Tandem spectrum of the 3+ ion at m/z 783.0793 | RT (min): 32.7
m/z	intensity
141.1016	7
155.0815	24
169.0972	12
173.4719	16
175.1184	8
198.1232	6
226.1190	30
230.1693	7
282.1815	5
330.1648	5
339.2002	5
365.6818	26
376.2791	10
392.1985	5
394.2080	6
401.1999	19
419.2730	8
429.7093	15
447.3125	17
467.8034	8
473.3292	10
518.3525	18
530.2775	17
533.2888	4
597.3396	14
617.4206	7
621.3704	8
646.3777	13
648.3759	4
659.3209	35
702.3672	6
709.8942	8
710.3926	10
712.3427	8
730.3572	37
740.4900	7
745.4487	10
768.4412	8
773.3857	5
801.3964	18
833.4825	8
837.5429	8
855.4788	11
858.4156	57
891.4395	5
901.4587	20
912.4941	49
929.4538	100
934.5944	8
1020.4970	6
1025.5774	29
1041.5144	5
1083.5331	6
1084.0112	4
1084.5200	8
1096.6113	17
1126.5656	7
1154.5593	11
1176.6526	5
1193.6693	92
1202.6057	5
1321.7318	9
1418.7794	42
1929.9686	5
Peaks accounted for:
175.1184 y1
621.3704 y5
768.4412 y6
855.4788 y7
912.4941 y8
1025.5774 y9
1096.6113 y10
1193.6693 y11
597.3396 y11^2
1321.7318 y13
1418.7794 y14
709.8942 y14^2
530.2775 b4
659.3209 b5
730.3572 b6
801.3964 b7
858.4156 b8
929.4538 b9
1083.5331 b11
1154.5593 b12
1176.6526 y11-NH3
712.3427 b6-H2O
702.3672 a6
901.4587 a9
1126.5656 a12
141.1016 int. AP-CO
155.0815 int. PG
169.0972 int. AP
226.1190 int. GAP
282.1815 int. PAL
339.2002 int. PALG
394.2080 int. PGAPA
230.1693 whole tag
710.3926 y14^2 iso1
Peptide matches:
* [TMT6plex]-GGADEAAGAPGAPALGSFGYLIR (prob. 99%)
Elemental formula: C102[13C]4H164N27[15N]O32; Monoisotopic mass: 2346.2171 Da; Mass error: -0.4 ppm; Backbone bonds with an ion: 16 of 22; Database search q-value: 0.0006; From protein: Nucleolar complex protein 2 (CHLRE_09g391652v5, A0A2K3DE77); Position in protein: 299-321; Precursor neutral mass: 2346.216 Da; Order not shown by the fragments: G1-D4, G19-I22

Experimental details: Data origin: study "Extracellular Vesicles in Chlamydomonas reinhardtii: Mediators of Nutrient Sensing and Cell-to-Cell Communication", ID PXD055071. The sample originates from Chlamydomonas reinhardtii. Digestion was done with trypsin. Instrument: Orbitrap Fusion, HCD.